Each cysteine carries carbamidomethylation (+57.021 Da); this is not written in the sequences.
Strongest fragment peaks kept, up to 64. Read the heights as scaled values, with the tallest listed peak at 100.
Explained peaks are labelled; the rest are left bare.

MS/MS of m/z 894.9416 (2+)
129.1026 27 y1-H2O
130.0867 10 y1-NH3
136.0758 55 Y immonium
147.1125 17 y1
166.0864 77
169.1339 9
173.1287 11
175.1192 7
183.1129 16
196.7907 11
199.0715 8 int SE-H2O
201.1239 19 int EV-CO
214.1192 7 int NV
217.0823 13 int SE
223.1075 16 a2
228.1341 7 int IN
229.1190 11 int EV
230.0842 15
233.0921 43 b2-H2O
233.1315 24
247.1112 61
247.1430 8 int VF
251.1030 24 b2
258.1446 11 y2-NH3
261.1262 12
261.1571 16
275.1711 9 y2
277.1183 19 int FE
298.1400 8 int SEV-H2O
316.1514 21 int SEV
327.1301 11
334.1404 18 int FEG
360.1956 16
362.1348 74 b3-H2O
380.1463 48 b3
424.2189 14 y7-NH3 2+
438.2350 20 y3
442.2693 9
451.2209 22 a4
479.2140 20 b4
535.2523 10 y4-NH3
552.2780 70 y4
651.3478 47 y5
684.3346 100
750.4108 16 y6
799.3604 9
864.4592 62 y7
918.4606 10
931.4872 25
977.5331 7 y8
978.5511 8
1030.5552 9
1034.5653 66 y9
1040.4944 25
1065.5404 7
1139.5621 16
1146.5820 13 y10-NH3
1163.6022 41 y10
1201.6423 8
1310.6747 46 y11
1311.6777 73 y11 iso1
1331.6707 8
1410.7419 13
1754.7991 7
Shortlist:
- YSEVFEGINVVNYQK - 99%
Mods: none; Molecular formula: C82H121N19O26; Error: -2.4 ppm; Bond coverage: 13 of 14; Protein's organism: Sordaria macrospora; Observed mass: 1787.869 Da

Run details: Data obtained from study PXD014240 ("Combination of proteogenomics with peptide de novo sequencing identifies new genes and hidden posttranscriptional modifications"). Biological source: Sordaria macrospora. The sample: strain: R19027 (wild type); genotype: wild type; genome: PRJNA391581; material: mycelium; time: 7 days; medium: BMM liquid medium; method: trypsin digestion, pH 8. The protease used was trypsin.